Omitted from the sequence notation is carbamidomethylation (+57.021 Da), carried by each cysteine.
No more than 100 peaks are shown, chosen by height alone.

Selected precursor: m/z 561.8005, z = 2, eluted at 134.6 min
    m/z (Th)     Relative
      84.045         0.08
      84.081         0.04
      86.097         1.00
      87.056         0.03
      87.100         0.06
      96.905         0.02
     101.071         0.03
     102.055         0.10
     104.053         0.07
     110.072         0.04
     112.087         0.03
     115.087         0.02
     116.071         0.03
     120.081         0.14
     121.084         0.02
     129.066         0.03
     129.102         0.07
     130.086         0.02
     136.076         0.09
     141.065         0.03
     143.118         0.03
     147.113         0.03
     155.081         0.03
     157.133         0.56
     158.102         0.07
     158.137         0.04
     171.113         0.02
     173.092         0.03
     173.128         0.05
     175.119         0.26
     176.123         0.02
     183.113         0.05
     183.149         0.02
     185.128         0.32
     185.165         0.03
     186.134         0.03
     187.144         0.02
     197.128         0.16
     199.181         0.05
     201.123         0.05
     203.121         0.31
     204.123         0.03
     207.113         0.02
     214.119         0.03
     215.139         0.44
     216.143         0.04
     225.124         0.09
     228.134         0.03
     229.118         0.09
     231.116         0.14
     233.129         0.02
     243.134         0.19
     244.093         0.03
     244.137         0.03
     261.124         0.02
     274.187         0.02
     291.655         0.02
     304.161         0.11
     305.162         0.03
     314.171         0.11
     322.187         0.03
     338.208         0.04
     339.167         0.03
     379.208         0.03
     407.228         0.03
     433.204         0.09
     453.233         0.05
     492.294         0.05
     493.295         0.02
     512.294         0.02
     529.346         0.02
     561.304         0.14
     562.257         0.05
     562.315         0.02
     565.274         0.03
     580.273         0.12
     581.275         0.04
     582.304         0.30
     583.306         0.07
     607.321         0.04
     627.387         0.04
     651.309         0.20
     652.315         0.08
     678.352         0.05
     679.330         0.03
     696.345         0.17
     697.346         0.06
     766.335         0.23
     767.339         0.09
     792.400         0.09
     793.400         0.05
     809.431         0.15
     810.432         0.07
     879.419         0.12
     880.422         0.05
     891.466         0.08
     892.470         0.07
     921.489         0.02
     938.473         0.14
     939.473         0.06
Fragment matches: 175.119 [y1 +R]; 322.187 [y2 +F]; 582.304 [y4 +PY]; 291.655 [y4(2+)]; 696.345 [y5 +N]; 809.431 [y6 +L]; 938.473 [y7 +E]; 185.128 [b2 +AL]; 314.171 [b3 +E]; 565.274 [y4-NH3]; 792.400 [y6-NH3]; 157.133 [a2]; 215.139 [LE-CO internal]; 225.124 [LE-H2O internal]; 228.134 [LN internal]; 233.129 [PY-CO internal]; 243.134 [LE internal]; 261.124 [PY internal]; 84.045 [imm E-H2O]; 86.097 [imm L/I]; 87.056 [imm N]; 102.055 [imm E]; 112.087 [imm R-NH3]; 120.081 [imm F]; 136.076 [imm Y]; 87.100 [imm L/I M+1]; 121.084 [imm F M+1]; 158.137 [a2 M+1]; 176.123 [y1 M+1]; 186.134 [b2 M+1]; 216.143 [LE-CO internal M+1]; 244.137 [LE internal M+1]; 583.306 [y4 M+1]; 697.346 [y5 M+1]; 793.400 [y6-NH3 M+1]; 810.432 [y6 M+1]; 939.473 [y7 M+1]
Interpretation: ALELNPYFR
Estimated probability: 99%
Modified residues: none | Elemental formula: C53H79N13O14 | Explained intensity: 57% | Backbone bonds with an ion: 6 of 8 | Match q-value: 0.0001 | Stretches of unproven order: A1-L2, P6-Y7

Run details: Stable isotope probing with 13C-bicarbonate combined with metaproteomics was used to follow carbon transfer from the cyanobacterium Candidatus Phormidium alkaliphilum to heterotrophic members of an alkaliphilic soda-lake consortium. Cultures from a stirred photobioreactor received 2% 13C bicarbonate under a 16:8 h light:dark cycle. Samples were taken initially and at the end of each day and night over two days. Sample details: organism: cyanobacterial consortium (Candidatus Phormidium alkaliphilum with heterotrophic bacteria); material: cell pellet; treatment: 13C-bicarbonate (2% 13C); setting: stirred photobioreactor, 16:8 h light:dark. Cleaved with trypsin. Measured on Q Exactive (HCD).